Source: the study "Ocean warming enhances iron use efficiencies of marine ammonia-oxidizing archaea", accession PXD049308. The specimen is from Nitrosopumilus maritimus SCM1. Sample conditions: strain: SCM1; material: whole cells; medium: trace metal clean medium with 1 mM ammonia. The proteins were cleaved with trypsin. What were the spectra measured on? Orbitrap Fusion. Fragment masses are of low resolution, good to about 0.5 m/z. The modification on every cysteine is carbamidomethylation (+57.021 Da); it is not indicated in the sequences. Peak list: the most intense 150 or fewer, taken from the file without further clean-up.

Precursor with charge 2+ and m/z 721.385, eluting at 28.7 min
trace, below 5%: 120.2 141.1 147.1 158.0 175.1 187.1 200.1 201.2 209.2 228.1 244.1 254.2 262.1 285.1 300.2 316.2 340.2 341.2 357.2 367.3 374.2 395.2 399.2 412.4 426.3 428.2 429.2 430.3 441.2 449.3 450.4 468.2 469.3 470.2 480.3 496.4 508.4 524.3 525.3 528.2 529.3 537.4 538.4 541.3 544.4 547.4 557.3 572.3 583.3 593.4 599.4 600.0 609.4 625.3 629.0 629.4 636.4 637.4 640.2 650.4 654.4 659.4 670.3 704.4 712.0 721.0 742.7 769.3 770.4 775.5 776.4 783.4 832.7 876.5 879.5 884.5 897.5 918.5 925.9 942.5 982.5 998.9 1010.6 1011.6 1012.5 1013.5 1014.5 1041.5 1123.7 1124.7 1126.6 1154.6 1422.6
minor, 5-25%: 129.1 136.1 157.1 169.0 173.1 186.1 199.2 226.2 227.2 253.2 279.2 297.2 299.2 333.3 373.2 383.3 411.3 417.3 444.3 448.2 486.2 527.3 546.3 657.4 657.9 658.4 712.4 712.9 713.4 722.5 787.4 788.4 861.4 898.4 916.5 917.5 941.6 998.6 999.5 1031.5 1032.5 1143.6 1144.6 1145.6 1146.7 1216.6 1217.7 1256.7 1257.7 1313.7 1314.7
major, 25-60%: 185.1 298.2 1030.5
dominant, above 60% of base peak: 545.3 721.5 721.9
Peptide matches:
1) KPAFGGYAISFAGR [near certain]
Modifications: none | Molecular formula: C68H100N18O17 | Calculated monoisotopic mass: 1440.7514 Da | Explained intensity: 19% | Bond coverage: 9 of 13 | Species: Nitrosopumilus maritimus | Residues the ladder does not order: Y7-A8, S10-G13
Matched peaks:
mz,ion
1145.6,y11
1313.7,y13
998.6,y10
157.1,y1-H2O
712.4,p-H2O²⁺
657.4,y13²⁺
1216.6,y12
1217.7,y12+i
1314.7,y13+i
1146.7,y11+i
279.2,b3-H2O
226.2,b2
941.6,y9
444.3,b4
136.1,imm. Y
297.2,b3
650.4,y6
537.4,y5
942.5,y9+i
541.3,b6-NH3
884.5,y8
426.3,b4-H2O
120.2,imm. F
209.2,b2-NH3
175.1,y1